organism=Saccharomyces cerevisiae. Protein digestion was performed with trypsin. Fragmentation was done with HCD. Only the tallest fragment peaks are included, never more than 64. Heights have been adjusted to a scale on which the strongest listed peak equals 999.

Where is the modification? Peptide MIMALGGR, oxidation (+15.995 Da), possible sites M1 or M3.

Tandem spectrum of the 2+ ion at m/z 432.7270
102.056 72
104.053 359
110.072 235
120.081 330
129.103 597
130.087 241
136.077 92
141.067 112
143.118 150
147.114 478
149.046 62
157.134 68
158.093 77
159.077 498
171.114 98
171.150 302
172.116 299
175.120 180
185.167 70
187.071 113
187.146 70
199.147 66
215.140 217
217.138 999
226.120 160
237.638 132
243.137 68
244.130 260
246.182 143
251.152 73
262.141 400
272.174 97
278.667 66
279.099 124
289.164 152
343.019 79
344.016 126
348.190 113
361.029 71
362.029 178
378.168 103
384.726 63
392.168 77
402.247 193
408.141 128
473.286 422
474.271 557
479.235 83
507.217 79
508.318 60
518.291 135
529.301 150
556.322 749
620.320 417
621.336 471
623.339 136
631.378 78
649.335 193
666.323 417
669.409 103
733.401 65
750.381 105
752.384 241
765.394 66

y6 at 620.320 and y7 at 733.401: consistent with M3, not with M1. The modification lies on M3, hence MIM(+15.99)ALGGR.

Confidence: 99%
What each peak is:
m/z 104.053: imm M
m/z 158.093: y1-NH3
m/z 175.120: y1
m/z 217.138: a2
m/z 289.164: y3
m/z 392.168: b3
m/z 402.247: y4
m/z 473.286: y5
m/z 556.322: y6-CH4SO
m/z 620.320: y6
m/z 669.409: y7-CH4SO
m/z 733.401: y7